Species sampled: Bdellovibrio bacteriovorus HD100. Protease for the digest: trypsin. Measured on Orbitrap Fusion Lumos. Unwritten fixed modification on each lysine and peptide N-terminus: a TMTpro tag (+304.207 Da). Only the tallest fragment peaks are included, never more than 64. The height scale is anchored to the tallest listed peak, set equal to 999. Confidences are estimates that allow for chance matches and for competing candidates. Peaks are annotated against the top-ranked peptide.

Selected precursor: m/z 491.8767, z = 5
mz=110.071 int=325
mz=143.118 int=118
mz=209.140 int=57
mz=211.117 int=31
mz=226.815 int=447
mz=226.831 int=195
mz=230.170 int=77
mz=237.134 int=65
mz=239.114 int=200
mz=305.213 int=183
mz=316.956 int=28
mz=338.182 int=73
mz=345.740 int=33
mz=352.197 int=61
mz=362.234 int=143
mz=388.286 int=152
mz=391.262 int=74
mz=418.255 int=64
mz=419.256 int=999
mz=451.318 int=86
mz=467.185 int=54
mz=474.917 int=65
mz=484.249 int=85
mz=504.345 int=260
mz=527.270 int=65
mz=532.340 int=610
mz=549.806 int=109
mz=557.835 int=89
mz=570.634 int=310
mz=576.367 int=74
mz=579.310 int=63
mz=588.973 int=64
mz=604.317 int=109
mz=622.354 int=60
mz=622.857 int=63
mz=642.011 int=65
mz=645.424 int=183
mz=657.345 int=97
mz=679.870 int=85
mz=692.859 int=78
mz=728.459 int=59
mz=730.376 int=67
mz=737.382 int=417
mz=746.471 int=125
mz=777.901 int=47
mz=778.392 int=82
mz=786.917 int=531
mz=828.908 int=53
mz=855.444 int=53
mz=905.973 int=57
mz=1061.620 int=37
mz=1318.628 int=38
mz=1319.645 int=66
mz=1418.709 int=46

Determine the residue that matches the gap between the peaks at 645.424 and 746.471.
The difference is 101.047, which corresponds to threonine (T), residue mass 101.048.

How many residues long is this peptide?
The peptide is 17 residues long.

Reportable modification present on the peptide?
Negative.

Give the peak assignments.
y7++ 557.84 | y8++ +E 622.35 | y9++ +D 679.87 | y10++ +D 737.38 | y11++ +V 786.92 | y12++ +H 855.44 | y12+++ 570.63 | y13++ +T 905.97 | y13+++ 604.32 | y14+++ +L 642.01 | b1 +G 362.23 | b2 +G 419.26 | b3 +I 532.34 | b4 +L 645.42 | b5 +T 746.47 | b5-H2O 728.46 | a2 391.26 | a3 504.35 | int. HV-CO 209.14 | int. TH-CO 211.12 | int. HV 237.13 | int. TH 239.11 | int. THV 338.18 | int. LTH 352.20 | int. HVDD 467.19 | imm H 110.07 | tag ion 305.21 | y8++ 13C 622.86

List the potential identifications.
GGILTHVDDEERHKAGI
Probability: 0.99

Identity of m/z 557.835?
At m/z 557.835: y7++, corresponding to the last 7 residues (ERHKAGI), charge 2+.

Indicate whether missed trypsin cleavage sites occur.
2 in total, after R12 and K14.

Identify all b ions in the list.
b1, b2, b3, b4 and b5.